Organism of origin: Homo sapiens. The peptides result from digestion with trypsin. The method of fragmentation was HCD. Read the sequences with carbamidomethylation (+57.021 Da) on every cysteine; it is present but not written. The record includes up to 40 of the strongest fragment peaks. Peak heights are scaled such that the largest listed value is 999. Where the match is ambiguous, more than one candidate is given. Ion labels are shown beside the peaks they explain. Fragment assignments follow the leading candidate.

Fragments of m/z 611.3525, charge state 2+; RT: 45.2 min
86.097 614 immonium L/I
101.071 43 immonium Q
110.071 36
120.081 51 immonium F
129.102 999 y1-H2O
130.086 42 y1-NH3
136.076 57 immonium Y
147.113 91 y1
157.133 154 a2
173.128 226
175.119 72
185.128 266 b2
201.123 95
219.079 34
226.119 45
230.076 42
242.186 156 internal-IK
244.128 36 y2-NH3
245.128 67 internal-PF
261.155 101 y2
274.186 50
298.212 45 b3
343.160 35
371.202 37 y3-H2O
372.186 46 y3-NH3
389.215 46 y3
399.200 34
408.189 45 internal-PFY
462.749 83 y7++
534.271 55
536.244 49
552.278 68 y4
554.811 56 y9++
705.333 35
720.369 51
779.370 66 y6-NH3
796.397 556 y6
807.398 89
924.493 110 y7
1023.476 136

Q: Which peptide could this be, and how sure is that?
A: LAIKPFYQNK
Probability correct: 99%

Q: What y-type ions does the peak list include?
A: y1, y2, y3, y4, y6, y7 and y9.

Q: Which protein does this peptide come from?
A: Protein SCAF11 (SCAF11, Q99590), residues 1389 to 1398.

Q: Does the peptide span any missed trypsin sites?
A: No.

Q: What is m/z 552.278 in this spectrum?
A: m/z 552.278 is y4: the last 4 residues (YQNK), charge 1+.